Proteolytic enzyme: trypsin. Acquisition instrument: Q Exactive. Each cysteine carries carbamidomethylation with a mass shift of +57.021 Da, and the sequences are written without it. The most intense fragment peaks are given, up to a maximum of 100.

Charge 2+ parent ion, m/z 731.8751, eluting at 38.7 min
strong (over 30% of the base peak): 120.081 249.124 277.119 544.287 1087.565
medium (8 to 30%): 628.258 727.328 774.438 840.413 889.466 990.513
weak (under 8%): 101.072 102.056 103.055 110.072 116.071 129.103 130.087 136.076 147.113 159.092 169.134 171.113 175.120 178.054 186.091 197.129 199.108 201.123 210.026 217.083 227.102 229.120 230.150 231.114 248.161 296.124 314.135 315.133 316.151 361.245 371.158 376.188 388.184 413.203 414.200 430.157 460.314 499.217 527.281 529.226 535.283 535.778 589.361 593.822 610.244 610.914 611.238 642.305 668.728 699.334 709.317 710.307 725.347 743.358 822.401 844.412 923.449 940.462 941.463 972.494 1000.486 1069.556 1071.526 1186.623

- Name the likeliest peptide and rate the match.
  1) FEVPTDGQEVITK, probability 99%

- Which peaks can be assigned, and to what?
  - imm Q, 101.072
- imm E, 102.056
- imm F, 120.081
- y1-H2O, 129.103
- y1-NH3, 130.087
- y1, 147.113
- VP-CO internal, 169.134
- PT-CO internal, 171.113
- VP internal, 197.129
- PT internal, 199.108
- EV-CO internal, 201.123
- TD internal, 217.083
- EV internal, 229.120
- y2-H2O, 230.150
- y2, 248.161
- a2, 249.124
- b2, 277.119
- PTD-H2O internal, 296.124
- PTD internal, 314.135
- GQE internal, 315.133
- y3, 361.245
- PTDG internal, 371.158
- b3, 376.188
- VPTD internal, 413.203
- GQEV internal, 414.200
- DGQE internal, 430.157
- y4, 460.314
- PTDGQ internal, 499.217
- y10-H2O²⁺, 535.283
- y10-NH3²⁺, 535.778
- y10²⁺, 544.287
- y5, 589.361
- y11²⁺, 593.822
- PTDGQE internal, 628.258
- y7, 774.438
- y8, 889.466
- y9-H2O, 972.494
- y9, 990.513
- y10-H2O, 1069.556
- y10, 1087.565

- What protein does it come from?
  V-type proton ATPase catalytic subunit A (MDCFG202_LOCUS457128, A0A9N8RL27, Gibberella zeae), residues 772 to 784; number of other genes with the same peptide: 1.

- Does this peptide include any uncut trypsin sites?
  Missed cleavages: none.